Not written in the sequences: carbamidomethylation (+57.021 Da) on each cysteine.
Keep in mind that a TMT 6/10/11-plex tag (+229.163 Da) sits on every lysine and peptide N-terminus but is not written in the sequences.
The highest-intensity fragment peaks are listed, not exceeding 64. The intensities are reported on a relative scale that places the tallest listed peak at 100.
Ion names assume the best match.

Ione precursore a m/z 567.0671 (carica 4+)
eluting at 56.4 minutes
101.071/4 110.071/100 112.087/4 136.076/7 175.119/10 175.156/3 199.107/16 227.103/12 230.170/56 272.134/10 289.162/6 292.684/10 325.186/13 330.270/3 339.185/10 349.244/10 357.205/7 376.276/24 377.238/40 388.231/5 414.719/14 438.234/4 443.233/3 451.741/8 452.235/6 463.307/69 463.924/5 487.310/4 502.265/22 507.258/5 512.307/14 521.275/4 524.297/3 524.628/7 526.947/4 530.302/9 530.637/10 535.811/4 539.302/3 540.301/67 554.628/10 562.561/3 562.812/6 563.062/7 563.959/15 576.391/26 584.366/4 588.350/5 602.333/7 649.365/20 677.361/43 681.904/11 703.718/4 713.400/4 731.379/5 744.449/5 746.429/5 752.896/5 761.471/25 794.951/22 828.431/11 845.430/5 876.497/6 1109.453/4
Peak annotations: imm(H) at 110.071, y2 at 463.307, b2 at 540.301, cleaved tag at 230.170, b3 at 677.361, b1 at 377.238, y3 at 576.391, y5 at 761.471, y1 at 376.276, y10(2+) at 794.951, b8(3+) at 502.265, a3 at 649.365, internal PE-28 at 199.107, b10(3+) at 563.959, a2 at 512.307, internal PE at 227.103, y8(2+) at 681.904, internal PEKED at 828.431, b3(2+) at 339.185, y10(3+) iso1 at 530.637, a1 at 349.244, y10(3+) at 530.302, parent-17(4+) iso1 at 563.062, imm(Y) at 136.076, internal KED at 602.333, b5(2+) at 452.235, parent-17(4+) at 562.812, y6 at 876.497, internal EKED at 731.379, b7(3+) at 463.924, y9(2+) at 746.429, y5-17 at 744.449, b8(2+) at 752.896, b10(2+) at 845.430, internal PEKE at 713.400, imm(Q) at 101.071, internal EK at 487.310, b9(3+) at 521.275, parent-18(4+) at 562.561
Sequence: FYHPEKEDGQLSK 0.99
Modifications: only the fixed ones
Chemical formula: C95[13C]12H164N21[15N]3O29
Theoretical neutral mass: 2264.2410 Da
Matched intensity: 82%
Cleavages seen: 11 of 12
Species: Canis lupus
Observed mass: 2264.239 Da

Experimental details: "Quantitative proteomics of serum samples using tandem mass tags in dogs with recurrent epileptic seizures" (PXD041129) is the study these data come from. This one is from Canis lupus. The sample: material: serum. The protease here was trypsin. The spectra were recorded on Q Exactive.